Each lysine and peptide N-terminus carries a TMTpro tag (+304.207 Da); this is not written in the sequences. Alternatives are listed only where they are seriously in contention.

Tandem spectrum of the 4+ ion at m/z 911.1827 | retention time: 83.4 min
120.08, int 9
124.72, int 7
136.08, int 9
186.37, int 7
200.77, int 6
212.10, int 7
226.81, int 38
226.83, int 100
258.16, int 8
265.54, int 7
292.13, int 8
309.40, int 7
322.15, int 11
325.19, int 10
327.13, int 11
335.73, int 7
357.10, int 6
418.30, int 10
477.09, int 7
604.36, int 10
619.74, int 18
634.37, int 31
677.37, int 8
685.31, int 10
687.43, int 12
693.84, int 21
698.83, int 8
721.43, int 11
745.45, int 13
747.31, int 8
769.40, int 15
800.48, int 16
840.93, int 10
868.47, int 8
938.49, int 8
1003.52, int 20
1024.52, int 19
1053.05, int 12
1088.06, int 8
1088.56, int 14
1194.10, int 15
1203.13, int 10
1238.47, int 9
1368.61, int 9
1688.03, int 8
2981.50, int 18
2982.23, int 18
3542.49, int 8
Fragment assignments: b_3 = 634.37, b_15²⁺ = 1003.52, b_6 = 1024.52, y_10²⁺ = 619.74, b_19-NH3²⁺ = 1194.10, b_17²⁺ = 1088.56, b_16²⁺ = 1053.05, y_2 = 322.15, internal DPN = 327.13, b_1 = 418.30, imm(F) = 120.08, imm(Y) = 136.08, y_10 = 1238.47, y_2-CH4SO = 258.16, y_6-CH4SO = 747.31
Putative peptide: ITDFQDYQAIIGHQAVALDPNDTDQMDM[Oxidation]R
Probability correct: 0.85
Other possibilities: none found
Chemical formula: C149[13C]7H242N40[15N]2O54S2; Calculated monoisotopic mass: 3640.7099 Da; Precursor error: -2.2 ppm; Explained intensity: 31%; Cleavages seen: 8 of 28; Residues the ladder does not order: T2-D3, F4-D6, Y7-A15, L18-D19, P20-D27, M28-R29

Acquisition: Protein digestion was performed with trypsin. MS used: Orbitrap Fusion Lumos.